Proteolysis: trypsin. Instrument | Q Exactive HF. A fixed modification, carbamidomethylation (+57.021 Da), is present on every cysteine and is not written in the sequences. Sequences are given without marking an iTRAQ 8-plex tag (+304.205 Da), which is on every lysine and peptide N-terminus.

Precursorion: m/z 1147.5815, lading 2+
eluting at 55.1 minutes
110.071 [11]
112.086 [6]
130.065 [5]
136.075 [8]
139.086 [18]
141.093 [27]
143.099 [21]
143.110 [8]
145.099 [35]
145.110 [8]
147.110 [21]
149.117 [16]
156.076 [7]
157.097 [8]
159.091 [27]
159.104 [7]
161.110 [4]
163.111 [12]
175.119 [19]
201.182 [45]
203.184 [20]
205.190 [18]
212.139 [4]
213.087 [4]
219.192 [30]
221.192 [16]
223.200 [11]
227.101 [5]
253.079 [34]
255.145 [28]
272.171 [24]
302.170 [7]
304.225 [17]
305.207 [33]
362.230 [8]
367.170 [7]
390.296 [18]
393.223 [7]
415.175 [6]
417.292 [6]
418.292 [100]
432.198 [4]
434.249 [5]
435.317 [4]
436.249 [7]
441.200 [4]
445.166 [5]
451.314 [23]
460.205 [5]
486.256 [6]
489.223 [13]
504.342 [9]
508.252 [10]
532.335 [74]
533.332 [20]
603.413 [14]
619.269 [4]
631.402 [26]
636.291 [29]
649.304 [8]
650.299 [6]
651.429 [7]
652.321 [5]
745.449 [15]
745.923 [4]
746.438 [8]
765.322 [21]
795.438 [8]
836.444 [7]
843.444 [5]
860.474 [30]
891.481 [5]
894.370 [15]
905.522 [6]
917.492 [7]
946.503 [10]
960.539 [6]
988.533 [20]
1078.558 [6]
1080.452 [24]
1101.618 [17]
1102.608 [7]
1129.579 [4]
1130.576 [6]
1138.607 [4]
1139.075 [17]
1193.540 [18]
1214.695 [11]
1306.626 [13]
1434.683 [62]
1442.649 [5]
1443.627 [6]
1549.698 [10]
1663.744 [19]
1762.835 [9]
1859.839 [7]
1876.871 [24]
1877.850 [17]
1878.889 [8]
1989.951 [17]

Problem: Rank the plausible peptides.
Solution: LNVNDGALLWEEFGCPR
Conf.: 0.99

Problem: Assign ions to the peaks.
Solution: 112.086 -> R-NH3 immonium, 159.091 -> W immonium, 175.119 -> y1, 255.145 -> y2-NH3, 272.171 -> y2, 390.296 -> a1, 415.175 -> y3-NH3, 418.292 -> b1, 432.198 -> y3, 445.166 -> int. WEE, 489.223 -> y4, 504.342 -> a2, 532.335 -> b2, 603.413 -> a3, 619.269 -> y5-NH3, 631.402 -> b3, 636.291 -> y5, 745.449 -> b4, 765.322 -> y6, 843.444 -> b5-NH3, 860.474 -> b5, 894.370 -> y7, 917.492 -> b6, 960.539 -> a7, 988.533 -> b7, 1080.452 -> y8, 1101.618 -> b8, 1139.075 -> precursor-NH3 2+, 1193.540 -> y9, 1214.695 -> b9, 1306.626 -> y10, 1434.683 -> y12, 1549.698 -> y13, 1663.744 -> y14, 1762.835 -> y15, 1859.839 -> y16-NH3, 1876.871 -> y16

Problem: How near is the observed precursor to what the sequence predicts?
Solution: Against the calculated m/z of 1147.5807, the error is +0.7 ppm.